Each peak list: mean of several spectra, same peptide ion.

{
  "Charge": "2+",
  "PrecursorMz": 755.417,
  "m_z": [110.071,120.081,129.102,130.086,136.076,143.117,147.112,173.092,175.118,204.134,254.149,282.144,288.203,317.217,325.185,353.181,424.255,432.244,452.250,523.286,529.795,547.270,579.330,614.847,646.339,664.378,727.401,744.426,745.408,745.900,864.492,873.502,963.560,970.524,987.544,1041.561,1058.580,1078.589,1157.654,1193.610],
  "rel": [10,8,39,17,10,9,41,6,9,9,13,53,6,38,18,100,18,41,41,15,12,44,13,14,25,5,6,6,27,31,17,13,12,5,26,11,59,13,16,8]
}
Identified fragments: {"129.102": "y1-18", "130.086": "y1-17", "147.112": "y1", "254.149": "a3", "282.144": "b3", "317.217": "y3", "325.185": "a4", "353.181": "b4", "424.255": "a5", "432.244": "y4", "452.250": "b5", "523.286": "b6", "529.795": "y10^2+", "547.270": "y5", "579.330": "y11^2+", "614.847": "y12^2+", "646.339": "y6", "664.378": "y13^2+", "727.401": "y7-18", "745.408": "y7", "864.492": "b9", "873.502": "y8", "963.560": "b10", "970.524": "y9-17", "987.544": "y9", "1041.561": "y10-17", "1058.580": "y10", "1078.589": "b11", "1157.654": "y11", "1193.610": "b12"}
Top hit: Q[Gln->pyro-Glu]AVAVANKVVN[Deamidated]DGIK
Chance of being right: 0.99
Chemical formula: C66H112N18O22
Monoisotopic mass: 1508.8199 Da
Protein match: Leu/Ile/Val-binding protein (livJ, P0AD96)
Species: Escherichia coli
Order not fixed by the main ion series: Q1-A2, G13-I14

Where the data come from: Origin (species): Escherichia coli. These are HCD spectra.